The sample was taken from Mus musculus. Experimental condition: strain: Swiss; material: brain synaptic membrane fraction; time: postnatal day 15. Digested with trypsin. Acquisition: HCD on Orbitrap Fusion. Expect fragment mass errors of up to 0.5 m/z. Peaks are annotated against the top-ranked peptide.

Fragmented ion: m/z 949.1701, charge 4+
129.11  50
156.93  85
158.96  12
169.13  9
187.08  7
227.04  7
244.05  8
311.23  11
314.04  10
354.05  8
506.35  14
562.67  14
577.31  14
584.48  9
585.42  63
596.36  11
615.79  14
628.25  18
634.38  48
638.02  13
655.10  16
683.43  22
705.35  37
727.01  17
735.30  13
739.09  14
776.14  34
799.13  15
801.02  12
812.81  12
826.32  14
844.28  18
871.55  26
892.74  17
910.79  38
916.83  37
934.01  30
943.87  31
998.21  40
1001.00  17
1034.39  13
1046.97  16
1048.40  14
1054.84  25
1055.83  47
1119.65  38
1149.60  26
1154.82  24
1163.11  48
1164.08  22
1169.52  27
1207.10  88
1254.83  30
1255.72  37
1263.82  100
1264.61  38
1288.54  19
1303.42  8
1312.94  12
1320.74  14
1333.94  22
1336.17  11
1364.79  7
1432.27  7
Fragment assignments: 506.35 y4, 577.31 y5 +A, 634.38 y6 +G, 705.35 y7 +A, 1034.39 y10 +EEA, 615.79 y12(2+) +PV, 934.01 y18(2+), 998.21 y19(2+) +Q, 1054.84 y20(2+) +N, 1119.65 y21(2+) +E, 1163.11 y22(2+) +S, 1263.82 y24(2+) +NS, 1312.94 y25(2+) +V, 187.08 b2 +DA, 628.25 b6, 1169.52 b12, 585.42 b12(2+), 735.30 b15(2+) +VNS, 169.13 b2-H2O, 1364.79 b14-H2O, 158.96 a2, 776.14 y8 or y22(3+), 812.81 b23(3+) or y16(2+)
First choice: DAKPESPSEGNGVNSSENQNQEHAGPVEEAAGAMEAR
Match probability: 0.99
Mods: none; Chemical formula: C151H237N49O64S; Monoisotopic mass: 3792.6518 Da; Explained intensity: 40%; Cleavages seen: 15 of 36; From protein: E3 ubiquitin-protein ligase HECW1 (Hecw1, Q8K4P8); Residues whose order the peaks leave open: D1-A2, K3-S6, P7-G12, N14-S15, N20-G25, P26-V27, E28-A30, M34-R37